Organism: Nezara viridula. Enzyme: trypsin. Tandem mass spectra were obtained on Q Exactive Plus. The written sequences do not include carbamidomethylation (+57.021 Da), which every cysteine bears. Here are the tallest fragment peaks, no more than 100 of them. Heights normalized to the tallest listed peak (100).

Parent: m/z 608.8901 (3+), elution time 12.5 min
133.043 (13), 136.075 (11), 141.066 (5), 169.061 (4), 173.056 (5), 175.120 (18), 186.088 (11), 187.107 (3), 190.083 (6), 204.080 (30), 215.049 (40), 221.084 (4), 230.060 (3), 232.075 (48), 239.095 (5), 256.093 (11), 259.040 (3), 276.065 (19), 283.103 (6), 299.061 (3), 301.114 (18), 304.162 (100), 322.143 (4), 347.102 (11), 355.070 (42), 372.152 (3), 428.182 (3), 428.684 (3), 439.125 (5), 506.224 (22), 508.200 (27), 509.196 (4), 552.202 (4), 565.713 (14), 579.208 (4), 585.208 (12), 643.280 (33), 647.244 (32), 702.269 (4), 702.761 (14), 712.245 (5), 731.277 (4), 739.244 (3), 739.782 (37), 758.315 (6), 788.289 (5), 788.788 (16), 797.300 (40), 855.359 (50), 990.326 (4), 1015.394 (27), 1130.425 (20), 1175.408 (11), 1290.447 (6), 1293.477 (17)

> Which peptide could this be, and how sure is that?
ACDGQYDCPDHSDER
Chance of being right: 0.99

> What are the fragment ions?
imm. C(cam) = 133.04; imm. Y = 136.08; DG internal = 173.06; y1 = 175.12; GQ internal = 186.09; a2 = 204.08; b2 = 232.08; CD internal = 276.07; DGQ internal = 301.11; y2 = 304.16; y5^2+ = 322.14; b3 = 347.10; y7^2+ = 428.18; y7^2+ 13C = 428.68; y4 = 506.22; y8^2+ = 508.20; PDHSD internal = 552.20; y9^2+ = 565.71; y14^3+ = 585.21; y5 = 643.28; y10^2+ = 647.24; y11-H2O^2+ = 702.27; y11-NH3^2+ = 702.76; y12-NH3^2+ = 731.28; y12^2+ = 739.78; y6 = 758.32; y13-H2O^2+ = 788.29; y13-NH3^2+ = 788.79; y13^2+ = 797.30; y7 = 855.36; y8 = 1015.39; y9 = 1130.43; y10 = 1293.48